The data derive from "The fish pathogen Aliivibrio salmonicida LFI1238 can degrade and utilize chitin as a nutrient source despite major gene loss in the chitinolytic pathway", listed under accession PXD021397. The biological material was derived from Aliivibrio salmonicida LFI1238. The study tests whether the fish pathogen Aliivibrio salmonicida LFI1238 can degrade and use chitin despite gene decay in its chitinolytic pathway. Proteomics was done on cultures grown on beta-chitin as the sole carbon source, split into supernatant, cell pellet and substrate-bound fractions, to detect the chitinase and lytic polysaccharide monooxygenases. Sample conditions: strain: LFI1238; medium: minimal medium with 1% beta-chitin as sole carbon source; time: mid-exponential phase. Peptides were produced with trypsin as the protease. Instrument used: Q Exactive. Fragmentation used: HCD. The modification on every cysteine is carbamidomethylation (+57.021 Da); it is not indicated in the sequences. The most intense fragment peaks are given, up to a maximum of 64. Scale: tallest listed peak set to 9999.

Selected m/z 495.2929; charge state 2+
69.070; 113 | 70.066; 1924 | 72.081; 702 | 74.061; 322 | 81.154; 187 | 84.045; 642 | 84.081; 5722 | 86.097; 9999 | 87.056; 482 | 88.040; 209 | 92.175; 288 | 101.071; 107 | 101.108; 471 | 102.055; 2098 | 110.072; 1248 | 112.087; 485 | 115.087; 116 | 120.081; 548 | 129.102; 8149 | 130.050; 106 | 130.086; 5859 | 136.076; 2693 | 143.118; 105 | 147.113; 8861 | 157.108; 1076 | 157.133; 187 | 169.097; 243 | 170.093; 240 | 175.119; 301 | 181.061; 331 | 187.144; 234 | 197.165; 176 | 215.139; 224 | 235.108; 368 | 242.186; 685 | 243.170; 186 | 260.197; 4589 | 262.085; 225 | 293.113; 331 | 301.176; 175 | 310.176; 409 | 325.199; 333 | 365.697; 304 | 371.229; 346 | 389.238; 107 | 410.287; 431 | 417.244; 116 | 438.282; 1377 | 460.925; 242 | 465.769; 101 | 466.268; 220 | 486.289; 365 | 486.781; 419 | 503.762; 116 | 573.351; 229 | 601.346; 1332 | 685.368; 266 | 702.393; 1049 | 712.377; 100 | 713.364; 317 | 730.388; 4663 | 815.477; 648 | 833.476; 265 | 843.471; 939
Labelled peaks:
147.113: y1
260.197: y2
389.238: y3
833.476: y7
417.244: y7^2
325.199: b3
438.282: b4
601.346: b5
301.176: b5^2
730.388: b6
365.697: b6^2
843.471: b7
129.102: y1-H2O
130.086: y1-NH3
242.186: y2-H2O
243.170: y2-NH3
371.229: y3-H2O
712.377: b6-H2O
713.364: b6-NH3
410.287: a4
573.351: a5
702.393: a6
815.477: a7
486.289: precursor-H2O^2
486.781: precursor-NH3^2
169.097: int PA
293.113: int YE
70.066: P immonium
84.045: E-H2O immonium
84.081: K-NH3 immonium
86.097: L/I immonium
101.108: K immonium
102.055: E immonium
112.087: R-NH3 immonium
136.076: Y immonium
Suggested sequence: RPAIYELK (prob. 99%)
Formula: C46H76N12O12 | Precursor error: +0.7 ppm | Explained intensity: 88% | Bonds covered: 6 of 7 | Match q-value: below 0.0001 | Precursor neutral mass: 988.571 Da | Order not fixed by the main ion series: P2-A3